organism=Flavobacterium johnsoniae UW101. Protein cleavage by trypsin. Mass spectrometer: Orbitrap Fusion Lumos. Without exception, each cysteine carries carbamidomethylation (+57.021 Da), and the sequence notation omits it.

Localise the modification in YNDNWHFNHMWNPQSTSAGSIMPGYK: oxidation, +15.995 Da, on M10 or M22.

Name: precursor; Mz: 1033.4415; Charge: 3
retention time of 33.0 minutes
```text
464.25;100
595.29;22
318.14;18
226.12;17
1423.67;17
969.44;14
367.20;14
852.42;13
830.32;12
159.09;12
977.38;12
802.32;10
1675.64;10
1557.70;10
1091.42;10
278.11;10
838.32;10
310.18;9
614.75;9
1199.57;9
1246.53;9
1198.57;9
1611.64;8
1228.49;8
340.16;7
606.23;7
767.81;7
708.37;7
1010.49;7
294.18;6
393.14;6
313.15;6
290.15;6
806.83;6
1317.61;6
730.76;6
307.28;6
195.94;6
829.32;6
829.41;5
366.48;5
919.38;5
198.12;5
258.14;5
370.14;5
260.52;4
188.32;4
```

Modified at M10: YNDNWHFNHM[Oxidation]WNPQSTSAGSIMPGYK. The ion evidence from y5 at 595.29, y8 at 852.42 and y14 at 1423.67 matches a modified M10 and not a modification on M22.

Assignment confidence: 99%
What each peak is: imm. W at 159.09 | int(PQ-CO) at 198.12 | int(PQ) at 226.12 | int(GSI) at 258.14 | b2 at 278.11 | y2 at 310.18 | int(PQS) at 313.15 | int(PGY) at 318.14 | int(NPQ) at 340.16 | y3 at 367.20 | b3 at 393.14 | y4 at 464.25 | y5 at 595.29 | b9-NH3 2+ at 606.23 | b9 2+ at 614.75 | y6 at 708.37 | a6 at 802.32 | b12-H2O 2+ at 829.32 | b6 at 830.32 | b12 2+ at 838.32 | y8 at 852.42 | b7 at 977.38 | y10 at 1010.49 | b8 at 1091.42 | y12 at 1198.57 | y12 M+1 at 1199.57 | b9 at 1228.49 | y14 at 1423.67 | b12-CH4SO at 1611.64 | b12 at 1675.64